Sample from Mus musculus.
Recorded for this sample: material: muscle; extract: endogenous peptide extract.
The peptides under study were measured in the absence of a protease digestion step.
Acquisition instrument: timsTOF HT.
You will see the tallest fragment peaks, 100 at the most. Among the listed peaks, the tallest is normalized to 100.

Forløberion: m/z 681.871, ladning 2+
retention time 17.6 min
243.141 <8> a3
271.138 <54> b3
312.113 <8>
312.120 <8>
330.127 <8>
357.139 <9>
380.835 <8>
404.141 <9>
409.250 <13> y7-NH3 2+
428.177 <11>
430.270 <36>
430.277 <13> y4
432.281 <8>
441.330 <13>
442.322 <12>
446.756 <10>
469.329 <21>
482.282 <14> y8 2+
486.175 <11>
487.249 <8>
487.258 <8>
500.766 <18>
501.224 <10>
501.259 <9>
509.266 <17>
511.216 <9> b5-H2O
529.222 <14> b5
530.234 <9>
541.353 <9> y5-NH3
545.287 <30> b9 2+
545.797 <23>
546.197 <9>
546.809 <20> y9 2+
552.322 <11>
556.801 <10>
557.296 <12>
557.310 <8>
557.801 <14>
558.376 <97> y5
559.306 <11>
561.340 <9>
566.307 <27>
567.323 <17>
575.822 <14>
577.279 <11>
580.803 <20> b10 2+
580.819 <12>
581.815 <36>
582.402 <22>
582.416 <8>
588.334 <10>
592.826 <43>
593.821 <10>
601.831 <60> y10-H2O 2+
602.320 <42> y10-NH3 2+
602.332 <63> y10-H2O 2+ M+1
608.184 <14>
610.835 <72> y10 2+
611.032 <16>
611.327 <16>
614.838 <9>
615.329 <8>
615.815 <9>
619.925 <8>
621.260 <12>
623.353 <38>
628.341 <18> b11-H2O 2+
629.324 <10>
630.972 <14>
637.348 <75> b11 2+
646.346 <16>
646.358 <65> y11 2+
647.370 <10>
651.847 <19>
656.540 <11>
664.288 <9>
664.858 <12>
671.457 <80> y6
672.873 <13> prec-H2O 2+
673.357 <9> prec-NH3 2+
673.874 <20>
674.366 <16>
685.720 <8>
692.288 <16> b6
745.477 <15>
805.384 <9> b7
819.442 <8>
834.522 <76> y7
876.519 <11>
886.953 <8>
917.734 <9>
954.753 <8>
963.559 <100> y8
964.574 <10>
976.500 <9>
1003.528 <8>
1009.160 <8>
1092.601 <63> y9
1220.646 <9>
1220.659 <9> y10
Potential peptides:
1. AAQEEYIKRALA - high
Modified residues: none | Elemental formula: C60H99N17O19 | Calculated mass: 1361.7303 Da | Matched intensity: 53% | Backbone bonds with an ion: 11 of 11 | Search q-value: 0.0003 | Observed mass: 1361.727 Da | Residues whose order the peaks leave open: none